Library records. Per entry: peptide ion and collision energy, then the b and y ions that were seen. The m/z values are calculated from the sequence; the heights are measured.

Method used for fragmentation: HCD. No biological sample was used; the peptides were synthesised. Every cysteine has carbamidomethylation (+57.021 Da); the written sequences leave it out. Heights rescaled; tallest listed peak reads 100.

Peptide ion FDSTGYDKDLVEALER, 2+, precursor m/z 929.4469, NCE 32
  175.119	50 "y1"
  263.103	47 "b2"
  304.162	13 "y2"
  350.135	16 "b3"
  417.246	16 "y3"
  488.283	58 "y4"
  508.204	8 "b5"
  536.803	13 "y9 2+"
  594.317	11 "y10 2+"
  617.325	61 "y5"
  671.267	5 "b6"
  675.849	8 "y11 2+"
  704.359	37 "y12 2+"
  716.394	50 "y6"
  754.883	34 "y13 2+"
  786.294	11 "b7"
  798.399	89 "y14 2+"
  829.478	74 "y7"
  855.913	34 "y15 2+"
  944.505	100 "y8"
  1029.416	11 "b9"
  1072.600	68 "y9"
  1142.500	11 "b10"
  1187.627	76 "y10"
  1241.568	8 "b11"
  1350.690	29 "y11"
  1370.611	5 "b12"
  1407.711	45 "y12"
  1508.759	8 "y13"
  1595.791	11 "y14"

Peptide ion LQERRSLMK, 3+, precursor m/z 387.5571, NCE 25
  147.113	21 "y1"
  242.150	9 "b2"
  278.153	1 "y2"
  342.201	4 "b5 2+"
  371.193	7 "b3"
  385.717	7 "b6 2+"
  395.739	31 "y6 2+"
  442.259	35 "b7 2+"
  460.261	3 "y7 2+"
  507.779	100 "b8 2+"
  524.290	14 "y8 2+"

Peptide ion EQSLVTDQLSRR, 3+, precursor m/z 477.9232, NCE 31
  175.119	5 "y1"
  258.108	3 "b2"
  330.201	23 "y5 2+"
  345.140	1 "b3"
  387.714	6 "y6 2+"
  418.252	1 "y3"
  438.238	57 "y7 2+"
  487.773	74 "y8 2+"
  544.315	25 "y9 2+"
  587.831	100 "y10 2+"
  651.860	2 "y11 2+"
  659.395	1 "y5"

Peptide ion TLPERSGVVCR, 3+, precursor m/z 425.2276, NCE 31
  175.119	4 "y1"
  215.139	5 "b2"
  335.150	3 "y2"
  417.224	6 "y7 2+"
  434.218	3 "y3"
  481.745	9 "y8 2+"
  530.272	100 "y9 2+"
  590.308	2 "y5"
  677.340	4 "y6"

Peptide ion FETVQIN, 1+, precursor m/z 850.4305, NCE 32
  133.061	52 "y1"
  246.145	15 "y2"
  277.118	96 "b2"
  374.203	12 "y3"
  378.166	100 "b3"
  477.234	21 "b4"
  605.293	20 "b5"
  718.377	6 "b6"

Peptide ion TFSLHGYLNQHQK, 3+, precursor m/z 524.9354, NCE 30
  147.113	4 "y1"
  249.123	14 "b2"
  275.171	6 "y2"
  327.670	1 "y5 2+"
  336.155	4 "b3"
  384.212	1 "y6 2+"
  412.230	9 "y3"
  494.254	8 "y8 2+"
  540.289	3 "y4"
  562.783	65 "y9 2+"
  586.298	1 "b5"
  619.325	10 "y10 2+"
  654.332	27 "y5"
  662.841	100 "y11 2+"
  713.847	1 "b12 2+"
  736.376	29 "y12 2+"
  767.416	9 "y6"
  806.383	3 "b7"
  919.467	2 "b8"
  930.479	6 "y7"
  987.501	23 "y8"
  1033.510	1 "b9"
  1124.560	3 "y9"
  1161.569	1 "b10"

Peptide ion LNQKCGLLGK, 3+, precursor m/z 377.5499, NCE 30
  147.113	28 "y1"
  159.113	3 "y3 2+"
  204.134	100 "y2"
  215.655	1 "y4 2+"
  242.648	2 "b4 2+"
  317.218	72 "y3"
  324.181	2 "y6 2+"
  388.228	7 "y7 2+"
  430.302	10 "y4"
  452.258	1 "y8 2+"
  484.288	4 "b4"
  487.324	35 "y5"
  644.318	2 "b5"
  647.354	29 "y6"
  701.340	2 "b6"
  775.449	11 "y7"
  814.424	1 "b7"

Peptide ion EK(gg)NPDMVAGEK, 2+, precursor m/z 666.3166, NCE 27
  147.113	4 "y1"
  276.155	2 "y2"
  333.177	12 "y3"
  372.188	19 "b2"
  404.214	18 "y4"
  486.231	23 "b3"
  503.282	9 "y5"
  601.795	4 "y10 2+"
  634.323	10 "y6"
  749.350	5 "y7"
  846.403	100 "y8"
  928.419	2 "b7"
  960.445	71 "y9"

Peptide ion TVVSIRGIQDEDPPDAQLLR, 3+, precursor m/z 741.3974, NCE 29
  175.119	4 "y1"
  201.123	39 "b2"
  288.203	2 "y2"
  300.192	5 "b3"
  387.224	1 "b4"
  401.287	2 "y3"
  406.735	12 "y7 2+"
  455.261	100 "y8 2+"
  512.775	2 "y9 2+"
  529.346	1 "y4"
  600.383	13 "y5"
  656.409	4 "b6"
  715.410	6 "y6"
  812.462	39 "y7"
  826.515	6 "b8"
  861.942	3 "y15 2+"
  909.515	69 "y8"
  918.484	3 "y16 2+"
  954.573	4 "b9"
  962.000	20 "y17 2+"
  1011.534	47 "y18 2+"
  1024.542	6 "y9"
  1069.600	5 "b10"
  1153.585	2 "y10"
  1198.643	5 "b11"
  1268.612	2 "y11"
  1313.670	35 "b12"